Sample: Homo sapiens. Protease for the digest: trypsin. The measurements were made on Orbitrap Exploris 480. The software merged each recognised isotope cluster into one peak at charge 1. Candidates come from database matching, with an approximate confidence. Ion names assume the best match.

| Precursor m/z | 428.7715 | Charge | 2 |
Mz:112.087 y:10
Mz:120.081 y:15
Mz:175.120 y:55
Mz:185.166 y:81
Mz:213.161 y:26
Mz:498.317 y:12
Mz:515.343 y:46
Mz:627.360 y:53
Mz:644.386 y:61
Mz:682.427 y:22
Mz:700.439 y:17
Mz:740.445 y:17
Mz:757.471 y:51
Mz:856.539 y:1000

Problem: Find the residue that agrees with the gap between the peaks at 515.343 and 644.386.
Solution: It works out to 129.043, which fits glutamate (E) (residue mass 129.043).

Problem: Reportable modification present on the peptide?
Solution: No modification to report.

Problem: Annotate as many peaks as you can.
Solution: 175.120 = y1, 515.343 = y4, 644.386 = y5, 757.471 = y6, 213.161 = b2, 682.427 = b6, 498.317 = y4-NH3, 627.360 = y5-NH3, 740.445 = y6-NH3, 185.166 = a2, 856.539 = prec, 112.087 = Imm-R-NH3

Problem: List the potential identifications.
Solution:
#1 VIEALRR (confidence 0.99)

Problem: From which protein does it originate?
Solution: Ribosomal protein uL16-like (RPL10L, Q96L21), residues 148 to 154; the same sequence is also encoded elsewhere (other genes: 1).